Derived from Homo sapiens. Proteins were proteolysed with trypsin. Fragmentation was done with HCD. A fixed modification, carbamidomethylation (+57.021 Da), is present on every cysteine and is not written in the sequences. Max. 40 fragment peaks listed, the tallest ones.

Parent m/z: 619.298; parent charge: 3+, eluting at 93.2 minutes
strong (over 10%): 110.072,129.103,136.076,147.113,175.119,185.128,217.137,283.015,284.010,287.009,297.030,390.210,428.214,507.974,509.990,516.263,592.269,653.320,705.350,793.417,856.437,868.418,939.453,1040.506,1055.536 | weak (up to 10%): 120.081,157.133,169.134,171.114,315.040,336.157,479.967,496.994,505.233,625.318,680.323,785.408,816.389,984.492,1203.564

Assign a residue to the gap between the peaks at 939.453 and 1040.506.
The difference is 101.053, which corresponds to threonine (T), residue mass 101.048.

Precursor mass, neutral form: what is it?
From (m/z − 1.00728) × 3 we get 1854.872 Da.

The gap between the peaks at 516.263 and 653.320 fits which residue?
The difference is 137.057, which corresponds to histidine (H), residue mass 137.059.

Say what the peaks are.
175.119 = y1 +R, 390.210 = y3 +NT, 505.233 = y4 +D, 592.269 = y5 +S, 705.350 = y6 +L, 868.418 = y7 +Y, 939.453 = y8 +A, 1040.506 = y9 +T, 1203.564 = y10 +Y, 516.263 = b4, 653.320 = b5 +H, 816.389 = b6 +Y, 336.157 = YTA internal, 110.072 = imm. H, 136.076 = imm. Y

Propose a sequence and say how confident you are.
1) RMVEHYTAYLSDNTR | 99%